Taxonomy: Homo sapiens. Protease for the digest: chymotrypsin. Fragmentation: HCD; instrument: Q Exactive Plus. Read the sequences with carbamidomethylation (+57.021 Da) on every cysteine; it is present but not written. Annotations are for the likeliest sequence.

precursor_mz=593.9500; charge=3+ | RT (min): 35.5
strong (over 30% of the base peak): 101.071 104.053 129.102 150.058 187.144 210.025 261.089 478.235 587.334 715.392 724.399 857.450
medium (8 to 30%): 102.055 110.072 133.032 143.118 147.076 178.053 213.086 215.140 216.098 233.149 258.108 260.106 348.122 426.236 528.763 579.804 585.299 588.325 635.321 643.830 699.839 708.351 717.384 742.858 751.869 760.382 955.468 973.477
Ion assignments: y1 +M = 150.058; b5 = 587.334; b6 +Q = 715.392; b10^2+ = 579.804; b11^2+ +Q = 643.830; b12^2+ +E = 708.351; b13^2+ +S = 751.869; y2-H2O = 260.106; y2-NH3 = 261.089; y3-NH3 = 348.122; b11-NH3^2+ = 635.321; b12-NH3^2+ = 699.839; b13-H2O^2+ = 742.858; immonium Q = 101.071; immonium E = 102.055; immonium M = 104.053
Best match: MSRVLQKDAEQESQM (confident, 99%)
Modifications: none
Molecular formula: C71H122N22O27S2
Theoretical neutral mass: 1778.8291 Da
Mass error: -0.5 ppm
Matched intensity: 44%
Cleavages seen: 7 of 14
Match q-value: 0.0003
From protein: Guided entry of tail-anchored proteins factor 1 (GET1, O00258)
Residues: 35-49
Precursor neutral mass: 1778.828 Da